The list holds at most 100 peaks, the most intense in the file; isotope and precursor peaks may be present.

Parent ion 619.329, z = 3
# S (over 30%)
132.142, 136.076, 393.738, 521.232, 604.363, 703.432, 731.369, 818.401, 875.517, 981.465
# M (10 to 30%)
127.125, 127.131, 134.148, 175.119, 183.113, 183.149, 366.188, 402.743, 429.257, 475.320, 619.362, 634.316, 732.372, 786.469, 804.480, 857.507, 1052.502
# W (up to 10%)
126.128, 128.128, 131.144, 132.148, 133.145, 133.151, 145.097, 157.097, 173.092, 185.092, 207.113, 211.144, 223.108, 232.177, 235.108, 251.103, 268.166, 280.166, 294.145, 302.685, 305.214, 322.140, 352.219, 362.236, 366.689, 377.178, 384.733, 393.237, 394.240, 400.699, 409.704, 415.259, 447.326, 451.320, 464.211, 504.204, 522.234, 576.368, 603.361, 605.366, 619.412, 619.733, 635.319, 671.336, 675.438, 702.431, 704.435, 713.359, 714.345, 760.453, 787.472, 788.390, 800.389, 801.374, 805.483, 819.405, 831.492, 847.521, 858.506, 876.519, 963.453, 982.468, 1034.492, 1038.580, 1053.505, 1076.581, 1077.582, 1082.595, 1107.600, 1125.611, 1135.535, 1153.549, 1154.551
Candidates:
- (tmtpro)-GLEVTAYSPLGSSDR [99%]
Theoretical neutral mass: 1854.9648 Da; Explained intensity: 83%; Bonds covered: 13 of 14; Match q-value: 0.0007; Protein match: Aldo-keto reductase family 1 member A1 (Akr1a1, Q9JII6)
Labelled peaks: 126.13 is tag reporter, 127.13 is tag reporter, 127.13 is tag reporter, 128.13 is tag reporter, 131.14 is tag reporter, 132.14 is tag reporter, 132.15 is tag reporter, 133.15 is tag reporter, 133.15 is tag reporter, 134.15 is tag reporter, 136.08 is Imm-Y, 145.10 is internal TA-CO, 157.10 is internal SP-CO, 173.09 is internal TA, 175.12 is y1, 183.15 is internal PL-CO, 185.09 is internal SP, 207.11 is internal AY-CO, 211.14 is internal PL, 223.11 is internal YS-CO, 235.11 is internal AY, 251.10 is internal YS, 268.17 is internal PLG, 305.21 is whole tag, 322.14 is internal AYS, 362.24 is b1, 366.19 is y7++, 366.69 is y7++ isotope, 377.18 is y3, 400.70 is y8-H2O++, 409.70 is y8++, 447.33 is a2, 464.21 is y4, 475.32 is b2, 504.20 is y5-NH3, 521.23 is y5, 522.23 is y5 isotope, 576.37 is a3, 604.36 is b3, 605.37 is b3 isotope, 634.32 is y6, 635.32 is y6 isotope, 675.44 is a4, 703.43 is b4, 704.44 is b4 isotope, 713.36 is y7-H2O, 714.35 is y7-NH3, 731.37 is y7, 732.37 is y7 isotope, 786.47 is b5-H2O, 787.47 is b5-H2O isotope, 800.39 is y8-H2O, 801.37 is y8-NH3, 804.48 is b5, 805.48 is b5 isotope, 818.40 is y8, 819.41 is y8 isotope, 847.52 is a6, 857.51 is b6-H2O, 858.51 is b6-H2O isotope, 875.52 is b6, 876.52 is b6 isotope, 963.45 is y9-H2O, 981.47 is y9, 982.47 is y9 isotope, 1034.49 is y10-H2O, 1038.58 is b7, 1052.50 is y10, 1053.51 is y10 isotope, 1107.60 is b8-H2O, 1125.61 is b8, 1135.54 is y11-H2O, 1153.55 is y11, 1154.55 is y11 isotope

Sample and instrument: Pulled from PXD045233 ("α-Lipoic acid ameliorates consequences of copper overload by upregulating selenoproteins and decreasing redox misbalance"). Organism: Mus musculus. Recorded for this sample: strain: 3T3-L1; material: preadipocytes; method: TMTpro labelling, no fractionation. Enzyme: trypsin. Peptides were fragmented with HCD.